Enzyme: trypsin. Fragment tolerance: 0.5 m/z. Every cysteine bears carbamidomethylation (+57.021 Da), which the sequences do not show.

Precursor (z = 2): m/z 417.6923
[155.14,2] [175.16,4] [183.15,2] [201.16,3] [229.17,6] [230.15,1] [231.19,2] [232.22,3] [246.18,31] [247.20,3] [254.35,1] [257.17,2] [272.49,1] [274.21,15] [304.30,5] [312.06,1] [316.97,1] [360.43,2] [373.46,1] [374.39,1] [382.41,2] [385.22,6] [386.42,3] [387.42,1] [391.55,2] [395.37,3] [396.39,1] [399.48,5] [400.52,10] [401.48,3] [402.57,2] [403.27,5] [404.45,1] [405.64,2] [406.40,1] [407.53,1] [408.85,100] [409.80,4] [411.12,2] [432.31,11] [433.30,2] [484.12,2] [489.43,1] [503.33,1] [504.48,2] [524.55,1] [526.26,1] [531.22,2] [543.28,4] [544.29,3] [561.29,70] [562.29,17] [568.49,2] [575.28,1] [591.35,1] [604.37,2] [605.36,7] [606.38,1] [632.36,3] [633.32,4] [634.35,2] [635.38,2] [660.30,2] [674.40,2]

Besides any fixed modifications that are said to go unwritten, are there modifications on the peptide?
No, nothing to report.

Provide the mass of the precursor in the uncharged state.
Applying (m/z − 1.00728) × 2 yields 833.370 Da.

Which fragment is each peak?
175.16 [y(1) +R]; 561.29 [y(5)]; 246.18 [a(2)]; 274.21 [y(2) or b(2)]; 408.85 [prec-H2O^2]; 562.29 [y(5)+i]

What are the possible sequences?
CLDDGVR
How sure: 95%

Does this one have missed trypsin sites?
No site was missed.